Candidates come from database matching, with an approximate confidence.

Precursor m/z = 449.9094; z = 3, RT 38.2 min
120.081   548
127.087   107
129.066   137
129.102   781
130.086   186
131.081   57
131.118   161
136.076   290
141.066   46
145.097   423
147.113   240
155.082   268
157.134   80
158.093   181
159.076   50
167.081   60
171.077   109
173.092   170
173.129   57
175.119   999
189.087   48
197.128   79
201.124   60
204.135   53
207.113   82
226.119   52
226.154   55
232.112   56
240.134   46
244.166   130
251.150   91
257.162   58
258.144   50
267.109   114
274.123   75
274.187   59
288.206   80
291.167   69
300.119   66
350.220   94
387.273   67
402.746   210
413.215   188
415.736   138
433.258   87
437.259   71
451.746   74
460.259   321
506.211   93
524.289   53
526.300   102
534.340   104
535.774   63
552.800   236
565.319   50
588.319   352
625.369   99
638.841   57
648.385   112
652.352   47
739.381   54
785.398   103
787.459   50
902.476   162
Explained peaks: imm. F (120.081), int. AG (129.066), a2 (145.097), b2-H2O (155.082), y1-NH3 (158.093), b2 (173.092), y1 (175.119), b3-H2O (226.119), y2-NH3 (257.162), y2 (274.187), y3 (387.273), y6^2 (402.746), y7-NH3^2 (451.746), y7^2 (460.259), y8^2 (524.289), y4 (534.340), y9^2 (552.800), y10^2 (588.319), y11^2 (638.841), y5 (648.385), y6-NH3 (787.459)
Possible peptides:
#1 ATAGQN(deam)RNFLVR, probability 98%
Modifications: deamidation on N6
Mass error: +0.6 ppm
Share of listed intensity explained: 49%
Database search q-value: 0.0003
Measured neutral mass: 1346.706 Da
Order taken from the database: none

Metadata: Peptides were generated by digestion with trypsin. Instrument: Q Exactive, HCD.